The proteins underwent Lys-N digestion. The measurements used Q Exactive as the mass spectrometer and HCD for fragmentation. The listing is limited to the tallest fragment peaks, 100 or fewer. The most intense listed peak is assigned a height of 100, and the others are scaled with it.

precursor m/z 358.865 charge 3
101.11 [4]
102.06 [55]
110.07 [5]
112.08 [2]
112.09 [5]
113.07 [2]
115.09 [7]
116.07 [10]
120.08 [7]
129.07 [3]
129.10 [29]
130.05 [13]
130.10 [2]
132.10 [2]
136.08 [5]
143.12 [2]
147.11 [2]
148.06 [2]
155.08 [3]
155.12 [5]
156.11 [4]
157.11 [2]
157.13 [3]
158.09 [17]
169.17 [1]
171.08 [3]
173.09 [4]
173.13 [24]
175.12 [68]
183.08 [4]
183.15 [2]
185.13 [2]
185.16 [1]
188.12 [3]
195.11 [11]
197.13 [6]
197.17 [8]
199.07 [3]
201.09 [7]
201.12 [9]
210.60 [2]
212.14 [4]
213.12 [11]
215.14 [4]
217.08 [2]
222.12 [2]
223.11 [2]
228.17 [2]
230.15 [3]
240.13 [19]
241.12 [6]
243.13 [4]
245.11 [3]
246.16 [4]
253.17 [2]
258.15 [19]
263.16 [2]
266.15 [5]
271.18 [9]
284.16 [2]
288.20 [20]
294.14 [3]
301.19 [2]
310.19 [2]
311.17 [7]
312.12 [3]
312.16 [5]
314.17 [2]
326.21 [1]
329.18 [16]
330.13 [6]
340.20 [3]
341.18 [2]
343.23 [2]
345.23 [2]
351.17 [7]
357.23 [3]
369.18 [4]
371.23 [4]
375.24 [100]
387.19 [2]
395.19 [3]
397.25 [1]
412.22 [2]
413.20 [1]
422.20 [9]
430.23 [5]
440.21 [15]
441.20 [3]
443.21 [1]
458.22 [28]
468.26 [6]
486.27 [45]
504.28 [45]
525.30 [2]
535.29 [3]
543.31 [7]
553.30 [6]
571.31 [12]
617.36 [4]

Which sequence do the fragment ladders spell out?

Precursor: m/z 358.865; charge: 3+; neutral mass: 1073.573 Da.

Start at 19.018 (water plus a proton) and follow the y series from the C-terminus:
y1 175.12: +156.10 = R
y2 288.20: +113.08 = L/I
y3 375.24: +87.04 = S
y4 504.28: +129.04 = E
y5 617.36: +113.08 = L/I
Delta (MH+ - last y): 457.22 = a gap, left open

In the b series, reading runs from the N-terminus and begins at a proton (1.007):
b2 258.15: +257.14 = a gap, perhaps E + K, or R + T
b3 329.18: +71.03 = A
b4 458.22: +129.04 = E
b5 571.31: +113.09 = L/I

These steps get as far as [gap 257.14]AELESLR, leaving the gaps open. L stands for leucine or isoleucine, which have the same mass.

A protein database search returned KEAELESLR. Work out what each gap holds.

- KE: calculated 257.138, observed 257.14
The peptide's calculated mass is 1073.572 Da.

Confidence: 99%
Fragment matches:
ion	m/z
a1	101.11
imm. E	102.06
imm. R-NH3	112.09
y1-H2O	157.11
y1-NH3	158.09
internal-EA-CO	173.09
internal-SL-CO	173.13
y1	175.12
internal-EA-H2O	183.08
y3++	188.12
internal-ES-H2O	199.07
internal-EA	201.09
internal-SL	201.12
internal-EL-CO	215.14
internal-ES	217.08
a2	230.15
b2-H2O	240.13
b2-NH3	241.12
internal-EL	243.13
b2	258.15
y2-NH3	271.18
y2	288.20
a3	301.19
b3-H2O	311.17
internal-EAE-H2O	312.12
b3-NH3	312.16
internal-AEL	314.17
b3	329.18
internal-EAE	330.13
y3-H2O	357.23
y3	375.24
a4	430.23
b4-H2O	440.21
b4-NH3	441.20
internal-EAEL	443.21
b4	458.22
y4-H2O	486.27
y4	504.28
a5	543.31
b5-H2O	553.30
b5	571.31
y5	617.36